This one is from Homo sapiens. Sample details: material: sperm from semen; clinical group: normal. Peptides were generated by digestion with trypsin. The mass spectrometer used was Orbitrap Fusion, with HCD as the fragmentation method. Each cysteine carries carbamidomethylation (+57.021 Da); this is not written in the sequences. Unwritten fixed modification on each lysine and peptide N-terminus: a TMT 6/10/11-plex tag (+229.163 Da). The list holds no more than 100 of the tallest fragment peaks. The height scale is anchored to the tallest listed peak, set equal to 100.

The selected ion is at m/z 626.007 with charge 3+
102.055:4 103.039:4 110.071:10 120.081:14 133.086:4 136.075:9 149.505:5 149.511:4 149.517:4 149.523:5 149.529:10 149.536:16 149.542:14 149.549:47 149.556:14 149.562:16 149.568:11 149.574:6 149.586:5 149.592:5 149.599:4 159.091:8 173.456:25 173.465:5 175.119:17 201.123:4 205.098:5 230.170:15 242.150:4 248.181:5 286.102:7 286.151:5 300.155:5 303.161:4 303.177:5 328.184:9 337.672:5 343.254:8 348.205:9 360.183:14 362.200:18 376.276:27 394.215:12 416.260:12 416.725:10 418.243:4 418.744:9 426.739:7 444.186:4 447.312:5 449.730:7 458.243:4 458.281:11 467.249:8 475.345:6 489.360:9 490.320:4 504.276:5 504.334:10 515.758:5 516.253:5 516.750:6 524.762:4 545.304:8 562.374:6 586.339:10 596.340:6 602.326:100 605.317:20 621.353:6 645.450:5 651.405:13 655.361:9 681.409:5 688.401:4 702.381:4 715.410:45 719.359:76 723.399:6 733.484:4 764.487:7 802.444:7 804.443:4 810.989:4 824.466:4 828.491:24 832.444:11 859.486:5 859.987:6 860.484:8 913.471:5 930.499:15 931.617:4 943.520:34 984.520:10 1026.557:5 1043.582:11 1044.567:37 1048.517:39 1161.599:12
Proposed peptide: IDM[+15.9949]NLTDLLGELQR
Chance of being right: 0.99
Modified residues: oxidation on M3 | Explained intensity: 46% | Cleavages seen: 13 of 13 | Measured neutral mass: 1874.999 Da
Peaks accounted for:
m/z 602.33: y5
m/z 719.36: b4
m/z 715.41: y6
m/z 1048.52: b7
m/z 1044.57: y9
m/z 943.52: y8
m/z 828.49: y7
m/z 605.32: b3
m/z 175.12: y1
m/z 230.17: cleaved tag
m/z 416.26: y3
m/z 1161.60: b8
m/z 458.28: b2
m/z 832.44: b5
m/z 984.52: b7-CH4SO
m/z 655.36: b4-CH4SO
m/z 545.30: y4
m/z 343.25: b1
m/z 1026.56: y9-H2O
m/z 286.15: y2-NH3
m/z 303.18: y2
m/z 300.16: internal LGE
m/z 242.15: internal LQ
m/z 102.06: Imm-E
m/z 804.44: a5